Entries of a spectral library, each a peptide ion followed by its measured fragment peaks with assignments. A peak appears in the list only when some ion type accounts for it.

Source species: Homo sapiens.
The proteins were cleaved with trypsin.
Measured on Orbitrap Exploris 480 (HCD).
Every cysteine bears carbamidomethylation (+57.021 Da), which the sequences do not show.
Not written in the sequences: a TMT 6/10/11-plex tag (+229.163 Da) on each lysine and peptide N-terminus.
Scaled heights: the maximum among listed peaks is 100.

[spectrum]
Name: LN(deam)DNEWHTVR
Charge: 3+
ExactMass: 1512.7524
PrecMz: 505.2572
[110.071] 100 = immonium H, [230.170] 99 = whole tag, [159.091] 52 = immonium W
[175.119] 45 = y1, [512.294] 39 = y4, [573.308] 38 = b3
[375.235] 30 = y3, [687.347] 27 = b4, [816.390] 25 = b5
[458.282] 18 = b2, [698.368] 13 = y5, [343.256] 12 = b1
[158.092] 12 = y1-NH3, [112.087] 11 = immonium R-NH3, [239.113] 9 = internal HT
[256.651] 9 = y4++, [341.180] 6 = y5-NH3++, [247.645] 6 = y4-H2O++
Confidence: very strong